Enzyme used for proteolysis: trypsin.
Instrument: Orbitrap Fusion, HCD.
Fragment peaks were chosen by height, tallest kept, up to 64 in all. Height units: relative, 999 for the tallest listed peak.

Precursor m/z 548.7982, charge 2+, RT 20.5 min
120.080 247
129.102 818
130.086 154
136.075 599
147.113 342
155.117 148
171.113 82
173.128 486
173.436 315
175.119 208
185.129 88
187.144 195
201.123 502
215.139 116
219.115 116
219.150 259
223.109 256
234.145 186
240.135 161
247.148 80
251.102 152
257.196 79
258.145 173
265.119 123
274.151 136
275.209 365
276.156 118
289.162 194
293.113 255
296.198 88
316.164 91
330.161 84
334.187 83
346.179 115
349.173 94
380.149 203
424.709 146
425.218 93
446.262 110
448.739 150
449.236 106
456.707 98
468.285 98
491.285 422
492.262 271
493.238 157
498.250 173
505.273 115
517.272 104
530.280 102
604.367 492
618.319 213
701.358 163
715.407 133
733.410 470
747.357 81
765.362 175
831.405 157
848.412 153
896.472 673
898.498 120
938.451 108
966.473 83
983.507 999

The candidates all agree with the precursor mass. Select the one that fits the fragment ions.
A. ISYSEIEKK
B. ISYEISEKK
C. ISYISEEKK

Answer: B
Matches (b and y ions) = 8 for A, 10 for B and 8 for C.

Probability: 0.99
Fragment annotation: 129.102: y1-H2O+, 130.086: y1-NH3+, 136.075: immonium Y, 147.113: y1+, 173.128: a2+, 201.123: b2+, 223.109: int. SY-CO, 240.135: int. EK-H2O, 251.102: int. SY, 257.196: y2-H2O+, 258.145: int. EK, 265.119: int. YE-CO, 275.209: y2+, 293.113: int. YE, 346.179: b3-H2O+, 380.149: int. SYE, 448.739: y7++, 491.285: y4+, 492.262: y8++, 604.367: y5+, 715.407: y6-H2O+, 733.410: y6+, 896.472: y7+, 966.473: y8-NH3+, 983.507: y8+